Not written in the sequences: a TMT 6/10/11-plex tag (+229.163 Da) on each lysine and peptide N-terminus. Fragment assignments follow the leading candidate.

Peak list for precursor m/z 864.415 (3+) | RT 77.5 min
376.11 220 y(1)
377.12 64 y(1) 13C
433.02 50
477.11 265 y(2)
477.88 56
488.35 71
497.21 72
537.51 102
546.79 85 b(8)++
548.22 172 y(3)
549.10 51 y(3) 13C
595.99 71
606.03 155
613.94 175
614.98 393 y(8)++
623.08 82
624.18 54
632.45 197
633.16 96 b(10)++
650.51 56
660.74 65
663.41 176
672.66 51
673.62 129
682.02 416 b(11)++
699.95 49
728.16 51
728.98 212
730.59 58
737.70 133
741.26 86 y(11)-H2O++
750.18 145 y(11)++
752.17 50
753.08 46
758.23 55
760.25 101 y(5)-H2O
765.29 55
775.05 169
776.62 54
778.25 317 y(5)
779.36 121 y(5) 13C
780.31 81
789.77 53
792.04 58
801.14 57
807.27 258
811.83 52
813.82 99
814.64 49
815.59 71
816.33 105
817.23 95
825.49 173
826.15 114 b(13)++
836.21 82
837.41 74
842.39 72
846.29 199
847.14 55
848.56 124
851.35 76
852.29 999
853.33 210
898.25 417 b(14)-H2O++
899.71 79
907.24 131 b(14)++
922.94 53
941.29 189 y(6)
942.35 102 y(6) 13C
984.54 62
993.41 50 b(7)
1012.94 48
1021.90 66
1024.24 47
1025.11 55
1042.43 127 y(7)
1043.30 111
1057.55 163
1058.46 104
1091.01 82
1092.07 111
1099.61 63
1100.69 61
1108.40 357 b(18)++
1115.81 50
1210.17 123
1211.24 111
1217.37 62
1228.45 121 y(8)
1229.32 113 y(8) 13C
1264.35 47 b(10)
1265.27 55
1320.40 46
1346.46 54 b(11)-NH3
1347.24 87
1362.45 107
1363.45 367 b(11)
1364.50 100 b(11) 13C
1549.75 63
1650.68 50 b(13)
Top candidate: QYANDN[+0.9840]GVDGVWTYDDATK
How sure: 0.70
Could also be: Q[+0.9840]YANDNGVDGVWTYDDATK - 0.15; QYAN[+0.9840]DNGVDGVWTYDDATK - 0.10
Protein's organism: Streptococcus sp.

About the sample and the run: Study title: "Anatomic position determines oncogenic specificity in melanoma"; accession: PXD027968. The analysed material came from Homo sapiens. Sample conditions: strain: WM3918; material: melanoma cells; genotype: CRKL overexpression; extract: anti-V5 immunoprecipitation; multiplexed groups: V5-tagged CRKL bait (6 replicates) and untagged CRKL control (5 replicates). Enzyme: trypsin. Fragmentation by CID; spectra measured on Orbitrap Fusion Lumos. Low-resolution MS/MS; allow 0.5 m/z on fragment masses.